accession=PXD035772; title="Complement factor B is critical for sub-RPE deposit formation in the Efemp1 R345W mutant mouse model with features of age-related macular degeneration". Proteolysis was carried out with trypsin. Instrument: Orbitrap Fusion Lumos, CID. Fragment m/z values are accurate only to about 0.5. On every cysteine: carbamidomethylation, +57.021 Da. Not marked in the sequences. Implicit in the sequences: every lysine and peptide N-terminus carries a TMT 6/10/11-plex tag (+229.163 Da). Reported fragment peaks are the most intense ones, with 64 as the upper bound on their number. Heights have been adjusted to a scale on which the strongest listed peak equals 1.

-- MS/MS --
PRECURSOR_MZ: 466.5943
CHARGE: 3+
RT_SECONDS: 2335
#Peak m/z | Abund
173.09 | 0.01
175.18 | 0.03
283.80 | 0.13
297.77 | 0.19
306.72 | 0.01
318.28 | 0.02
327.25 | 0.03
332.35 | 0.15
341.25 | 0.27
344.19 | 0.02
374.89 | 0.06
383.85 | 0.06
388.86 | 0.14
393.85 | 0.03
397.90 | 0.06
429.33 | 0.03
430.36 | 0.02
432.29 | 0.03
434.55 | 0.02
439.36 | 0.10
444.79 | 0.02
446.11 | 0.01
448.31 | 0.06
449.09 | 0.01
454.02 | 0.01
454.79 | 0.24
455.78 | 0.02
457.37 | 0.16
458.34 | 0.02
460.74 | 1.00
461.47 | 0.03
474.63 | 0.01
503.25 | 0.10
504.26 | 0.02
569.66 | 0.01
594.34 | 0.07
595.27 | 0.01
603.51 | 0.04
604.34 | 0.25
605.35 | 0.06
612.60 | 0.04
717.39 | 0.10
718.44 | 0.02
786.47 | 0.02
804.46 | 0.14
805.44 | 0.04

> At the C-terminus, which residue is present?
Arginine, written R.

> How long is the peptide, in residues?
Its length is 10 residues.

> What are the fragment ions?
175.18: y1 | 432.29: y3 | 503.25: y4 | 604.34: y5 | 717.39: y6 | 804.46: y7 | 457.37: b2 | 594.34: b3 | 297.77: b3^2 | 341.25: b4^2 | 397.90: b5^2 | 448.31: b6^2 | 612.60: b9^2 | 393.85: y7-18^2 | 332.35: b4-18^2 | 388.86: b5-18^2 | 603.51: b9-18^2 | 429.33: a2 | 439.36: b2-18 or b6-18^2 | 460.74: prec-18^3 | 458.34: b2 isotope | 504.26: y4 isotope | 595.27: b3 isotope | 605.35: y5 isotope | 718.44: y6 isotope | 805.44: y7 isotope

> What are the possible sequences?
NIHSLTAQER, 0.99

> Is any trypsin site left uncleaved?
There are none.

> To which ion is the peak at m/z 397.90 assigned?
For m/z 397.90, the assignment is b5^2: the first 5 residues (NIHSL), charge 2+.

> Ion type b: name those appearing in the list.
b2, b3, b4, b5, b6 and b9.

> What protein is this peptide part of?
L-dopachrome tautomerase (Dct, P29812), residues 129 to 138.